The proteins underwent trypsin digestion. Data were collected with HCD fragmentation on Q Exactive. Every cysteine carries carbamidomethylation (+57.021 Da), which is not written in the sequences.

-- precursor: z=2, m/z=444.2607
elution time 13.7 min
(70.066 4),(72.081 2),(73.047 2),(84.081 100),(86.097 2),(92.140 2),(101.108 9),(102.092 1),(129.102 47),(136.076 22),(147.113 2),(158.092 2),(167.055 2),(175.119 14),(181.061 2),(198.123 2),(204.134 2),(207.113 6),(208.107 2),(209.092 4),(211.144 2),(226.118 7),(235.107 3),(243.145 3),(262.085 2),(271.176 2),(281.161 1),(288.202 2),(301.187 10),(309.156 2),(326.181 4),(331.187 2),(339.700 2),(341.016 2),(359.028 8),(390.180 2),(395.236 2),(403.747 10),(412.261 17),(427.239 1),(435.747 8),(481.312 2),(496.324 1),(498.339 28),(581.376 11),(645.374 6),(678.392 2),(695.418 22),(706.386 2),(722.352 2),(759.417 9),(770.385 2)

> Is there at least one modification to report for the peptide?
The answer is yes: oxidation on M3.

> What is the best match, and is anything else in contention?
{"KNM[+15.9949]PLLR": "99%"}

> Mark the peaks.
{"immonium P": 70.066, "immonium K-NH3": 84.081, "immonium L/I": 86.097, "a1": 101.108, "y1-NH3": 158.092, "y1": 175.119, "b2-NH3": 226.118, "b2": 243.145, "y2-NH3": 271.176, "y2": 288.202, "b3-CH4SO": 326.181, "b3": 390.180, "prec-CH4SO++": 412.261, "prec-NH3++": 435.747, "y4-NH3": 481.312, "y4": 498.339, "y5-CH4SO": 581.376, "y5": 645.374, "y6-CH4SO": 695.418, "y6": 759.417}

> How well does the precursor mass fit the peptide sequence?
Compared with the calculated m/z (444.2602), the error amounts to +1.1 ppm.

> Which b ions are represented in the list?
b2 and b3.

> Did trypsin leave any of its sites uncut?
1 found, after K1.